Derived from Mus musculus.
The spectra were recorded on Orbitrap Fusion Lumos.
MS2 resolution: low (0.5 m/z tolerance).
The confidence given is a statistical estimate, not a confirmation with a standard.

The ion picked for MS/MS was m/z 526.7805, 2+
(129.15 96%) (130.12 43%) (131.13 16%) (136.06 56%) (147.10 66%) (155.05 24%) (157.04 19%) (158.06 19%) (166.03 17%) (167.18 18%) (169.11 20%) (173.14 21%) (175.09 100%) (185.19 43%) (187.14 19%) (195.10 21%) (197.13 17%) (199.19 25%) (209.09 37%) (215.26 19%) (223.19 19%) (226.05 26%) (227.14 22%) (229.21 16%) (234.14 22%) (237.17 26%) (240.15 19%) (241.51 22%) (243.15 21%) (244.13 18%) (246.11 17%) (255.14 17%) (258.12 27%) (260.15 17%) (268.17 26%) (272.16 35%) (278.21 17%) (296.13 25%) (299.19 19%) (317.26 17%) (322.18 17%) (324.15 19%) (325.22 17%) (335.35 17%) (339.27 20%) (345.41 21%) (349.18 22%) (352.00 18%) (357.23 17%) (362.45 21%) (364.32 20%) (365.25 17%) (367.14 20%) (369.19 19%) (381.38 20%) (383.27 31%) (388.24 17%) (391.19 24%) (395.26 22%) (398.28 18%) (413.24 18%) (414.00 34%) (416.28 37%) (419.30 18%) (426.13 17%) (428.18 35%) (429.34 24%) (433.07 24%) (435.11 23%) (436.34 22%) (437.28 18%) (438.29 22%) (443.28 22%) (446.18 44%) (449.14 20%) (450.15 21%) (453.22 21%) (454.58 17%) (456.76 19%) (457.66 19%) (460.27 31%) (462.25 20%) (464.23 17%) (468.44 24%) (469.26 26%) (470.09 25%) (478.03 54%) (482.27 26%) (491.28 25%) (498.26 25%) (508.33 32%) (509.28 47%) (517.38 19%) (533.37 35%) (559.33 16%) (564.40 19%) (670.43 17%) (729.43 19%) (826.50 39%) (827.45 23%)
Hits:
1. KPGIVS[+79.9663]PFK, probability 98%
Precursor mass error: -0.3 ppm
Share of listed intensity explained: 19%
Cleavages seen: 3 of 8
Protein: Cerebral cavernous malformations protein 2 homolog (Ccm2, Q8K2Y9)
Location: 10-18
Protein's organism: Mus musculus
Neutral mass: 1051.546 Da
Peak identities:
y_1	147.10
y_3	391.19
b_2	226.05
y_1-H2O	129.15
y_4-H3PO4	460.27
y_5-H3PO4	559.33
y_7-H3PO4	729.43
y_8-H3PO4	826.50
b_2-NH3	209.09
b_6-H3PO4	564.40
a_3	255.14
y_8-H3PO4 2+ or y_7 2+	414.00
prec-H3PO4 2+	478.03